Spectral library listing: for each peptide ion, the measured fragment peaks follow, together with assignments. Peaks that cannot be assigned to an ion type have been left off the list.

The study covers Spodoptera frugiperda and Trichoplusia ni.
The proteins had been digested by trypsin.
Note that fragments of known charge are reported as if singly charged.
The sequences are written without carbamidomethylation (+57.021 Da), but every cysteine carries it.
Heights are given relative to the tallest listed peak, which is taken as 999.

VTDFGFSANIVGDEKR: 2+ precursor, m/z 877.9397
120.0804	86	Imm-F
173.1278	82	a2
175.1190	119	y1
183.1113	65	b2-H2O
201.1240	86	b2
298.1402	94	b3-H2O
303.2148	135	y2
316.1504	130	b3
604.3090	365	y5
703.3756	345	y6
930.5039	432	y8
1001.5330	300	y9
1088.5638	946	y10
1235.6331	485	y11
1292.6591	999	y12
1754.8717	475	precursor
Estimated probability: 99%

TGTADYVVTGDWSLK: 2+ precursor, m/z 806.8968
129.1026	123	y1-H2O
136.0757	74	Imm-Y
147.1125	151	y1
242.1132	272	b3-H2O
260.1255	146	b3
313.1508	139	b4-H2O
347.2261	111	y3
428.1785	88	b5-H2O
446.1877	104	b5
533.3085	153	y4
705.3541	337	y6
905.4726	999	y8
1004.5403	827	y9
1167.6080	327	y10
1282.6310	164	y11
Estimated probability: 99%